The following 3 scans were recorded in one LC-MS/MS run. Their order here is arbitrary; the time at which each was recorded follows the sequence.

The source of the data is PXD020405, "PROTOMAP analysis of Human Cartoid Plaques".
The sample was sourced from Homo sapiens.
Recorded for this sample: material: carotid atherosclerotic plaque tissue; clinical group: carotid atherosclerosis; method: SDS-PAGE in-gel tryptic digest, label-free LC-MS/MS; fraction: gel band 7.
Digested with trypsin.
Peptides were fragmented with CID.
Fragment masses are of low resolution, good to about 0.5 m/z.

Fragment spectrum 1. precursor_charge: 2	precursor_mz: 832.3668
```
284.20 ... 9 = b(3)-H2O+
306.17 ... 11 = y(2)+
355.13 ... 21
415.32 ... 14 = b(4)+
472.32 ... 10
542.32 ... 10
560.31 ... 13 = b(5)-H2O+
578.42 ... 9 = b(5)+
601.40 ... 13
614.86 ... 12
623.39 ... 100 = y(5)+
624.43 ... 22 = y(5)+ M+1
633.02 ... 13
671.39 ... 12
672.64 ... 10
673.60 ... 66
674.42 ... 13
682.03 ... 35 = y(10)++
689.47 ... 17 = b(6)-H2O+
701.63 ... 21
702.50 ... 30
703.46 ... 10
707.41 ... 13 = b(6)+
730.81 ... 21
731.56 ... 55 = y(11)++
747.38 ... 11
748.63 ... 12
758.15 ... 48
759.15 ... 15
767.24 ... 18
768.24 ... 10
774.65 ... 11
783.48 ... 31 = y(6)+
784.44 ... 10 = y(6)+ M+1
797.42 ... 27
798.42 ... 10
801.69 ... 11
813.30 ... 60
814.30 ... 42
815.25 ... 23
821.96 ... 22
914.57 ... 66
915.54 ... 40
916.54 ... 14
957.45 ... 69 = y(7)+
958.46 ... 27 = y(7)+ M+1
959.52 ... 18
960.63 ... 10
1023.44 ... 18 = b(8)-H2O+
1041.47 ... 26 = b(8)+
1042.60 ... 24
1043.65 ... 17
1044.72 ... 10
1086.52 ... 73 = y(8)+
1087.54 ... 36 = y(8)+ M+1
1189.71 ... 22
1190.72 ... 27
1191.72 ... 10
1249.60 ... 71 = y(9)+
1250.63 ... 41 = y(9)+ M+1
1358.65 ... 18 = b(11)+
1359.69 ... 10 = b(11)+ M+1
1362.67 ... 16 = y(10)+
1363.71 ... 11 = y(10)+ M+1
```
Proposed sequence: TTVLYEC(+71.04)C(+57.02)PGYMR (confidence 90%)
RT (min): 88.9

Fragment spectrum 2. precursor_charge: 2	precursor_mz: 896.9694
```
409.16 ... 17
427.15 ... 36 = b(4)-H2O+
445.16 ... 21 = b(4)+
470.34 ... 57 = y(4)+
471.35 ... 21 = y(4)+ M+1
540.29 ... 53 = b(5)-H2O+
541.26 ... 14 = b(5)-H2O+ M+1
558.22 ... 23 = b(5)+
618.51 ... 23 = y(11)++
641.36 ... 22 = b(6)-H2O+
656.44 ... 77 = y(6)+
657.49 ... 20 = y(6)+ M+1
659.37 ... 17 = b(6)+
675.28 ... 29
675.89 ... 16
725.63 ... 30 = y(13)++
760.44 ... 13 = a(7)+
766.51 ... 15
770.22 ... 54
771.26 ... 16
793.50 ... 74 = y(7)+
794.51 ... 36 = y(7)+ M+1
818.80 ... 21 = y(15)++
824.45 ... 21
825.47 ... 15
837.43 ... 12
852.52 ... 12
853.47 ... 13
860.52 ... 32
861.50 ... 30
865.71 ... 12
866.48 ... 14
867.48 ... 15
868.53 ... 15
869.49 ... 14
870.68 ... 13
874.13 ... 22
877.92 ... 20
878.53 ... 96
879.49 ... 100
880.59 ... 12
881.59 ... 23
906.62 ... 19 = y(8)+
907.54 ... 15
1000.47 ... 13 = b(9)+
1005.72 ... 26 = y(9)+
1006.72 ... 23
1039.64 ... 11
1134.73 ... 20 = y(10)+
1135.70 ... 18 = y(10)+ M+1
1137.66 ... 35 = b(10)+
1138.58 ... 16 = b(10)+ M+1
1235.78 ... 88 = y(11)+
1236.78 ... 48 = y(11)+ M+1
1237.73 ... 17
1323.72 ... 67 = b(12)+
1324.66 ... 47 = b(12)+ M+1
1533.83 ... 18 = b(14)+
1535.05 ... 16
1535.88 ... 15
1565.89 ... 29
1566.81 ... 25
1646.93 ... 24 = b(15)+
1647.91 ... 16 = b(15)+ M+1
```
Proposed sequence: (+27.99)-EGETITEVIHGEPIIK (confidence 90%)
RT (min): 120.3

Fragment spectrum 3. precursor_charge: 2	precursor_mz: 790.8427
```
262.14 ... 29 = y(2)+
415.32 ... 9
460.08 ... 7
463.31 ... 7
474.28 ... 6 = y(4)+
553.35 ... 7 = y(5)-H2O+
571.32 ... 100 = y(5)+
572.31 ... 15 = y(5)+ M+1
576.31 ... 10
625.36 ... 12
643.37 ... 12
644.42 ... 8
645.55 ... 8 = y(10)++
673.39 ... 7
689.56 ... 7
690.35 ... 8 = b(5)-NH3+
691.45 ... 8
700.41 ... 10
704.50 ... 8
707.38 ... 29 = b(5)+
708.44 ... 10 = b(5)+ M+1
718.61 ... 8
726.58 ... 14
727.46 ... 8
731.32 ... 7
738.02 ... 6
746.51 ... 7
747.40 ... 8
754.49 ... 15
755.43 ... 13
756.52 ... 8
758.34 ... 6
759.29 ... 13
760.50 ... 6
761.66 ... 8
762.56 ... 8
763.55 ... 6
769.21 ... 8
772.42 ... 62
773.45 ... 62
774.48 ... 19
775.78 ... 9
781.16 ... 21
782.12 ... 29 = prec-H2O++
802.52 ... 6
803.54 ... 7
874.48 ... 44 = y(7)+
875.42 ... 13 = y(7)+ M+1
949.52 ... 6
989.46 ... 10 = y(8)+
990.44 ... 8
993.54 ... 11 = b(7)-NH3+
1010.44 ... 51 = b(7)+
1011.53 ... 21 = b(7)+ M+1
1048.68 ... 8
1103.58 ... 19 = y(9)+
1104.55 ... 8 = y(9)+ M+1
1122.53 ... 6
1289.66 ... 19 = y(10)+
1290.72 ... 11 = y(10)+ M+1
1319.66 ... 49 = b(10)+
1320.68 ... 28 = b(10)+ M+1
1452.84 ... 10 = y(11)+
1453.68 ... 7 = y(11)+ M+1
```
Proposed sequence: KYWNDC(+57.02)E(+14.02)PPDSR (confidence 90%)
RT (min): 64.0